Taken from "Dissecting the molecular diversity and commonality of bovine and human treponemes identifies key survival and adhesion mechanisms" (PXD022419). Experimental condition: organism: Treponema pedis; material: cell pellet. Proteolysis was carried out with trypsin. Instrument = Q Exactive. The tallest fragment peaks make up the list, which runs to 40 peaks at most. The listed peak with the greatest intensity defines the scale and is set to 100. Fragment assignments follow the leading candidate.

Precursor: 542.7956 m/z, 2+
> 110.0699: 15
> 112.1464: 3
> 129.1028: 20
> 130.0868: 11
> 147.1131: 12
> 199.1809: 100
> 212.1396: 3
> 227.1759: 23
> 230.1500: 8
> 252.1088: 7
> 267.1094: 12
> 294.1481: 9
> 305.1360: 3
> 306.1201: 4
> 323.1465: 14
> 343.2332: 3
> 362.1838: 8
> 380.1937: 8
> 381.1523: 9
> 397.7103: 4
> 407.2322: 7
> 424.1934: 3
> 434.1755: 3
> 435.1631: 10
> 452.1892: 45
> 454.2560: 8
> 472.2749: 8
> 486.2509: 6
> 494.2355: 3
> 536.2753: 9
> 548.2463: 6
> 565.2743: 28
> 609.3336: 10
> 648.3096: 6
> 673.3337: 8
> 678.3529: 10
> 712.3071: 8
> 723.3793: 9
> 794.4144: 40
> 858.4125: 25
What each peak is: y1 at 147.1131, y2 at 294.1481, y3 at 407.2322, y4 at 536.2753, y5 at 673.3337, y7 at 858.4125, y8++ at 486.2509, b2 at 227.1759, b6 at 678.3529, y1-H2O at 129.1028, y1-NH3 at 130.0868, y2-CH4SO at 230.1500, y3-CH4SO at 343.2332, y4-CH4SO at 472.2749, y5-CH4SO at 609.3336, y6-CH4SO at 723.3793, y7-CH4SO at 794.4144, y8-CH4SO++ at 454.2560, a2 at 199.1809, internal NH at 252.1088, internal HE at 267.1094, internal ANH at 323.1465, internal HEI-H2O at 362.1838, internal HEI at 380.1937, internal NHE at 381.1523, internal ANHE at 452.1892, internal NHEI at 494.2355, H immonium at 110.0699
Top hit: LIANHEIM(+15.99)K - 99%
PTMs: oxidation on M8
Molecular formula: C47H81N13O14S
Theoretical neutral mass: 1083.5747 Da
Precursor error: +1.8 ppm
Backbone bonds with an ion: 7 of 8
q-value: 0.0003
Precursor neutral mass: 1083.577 Da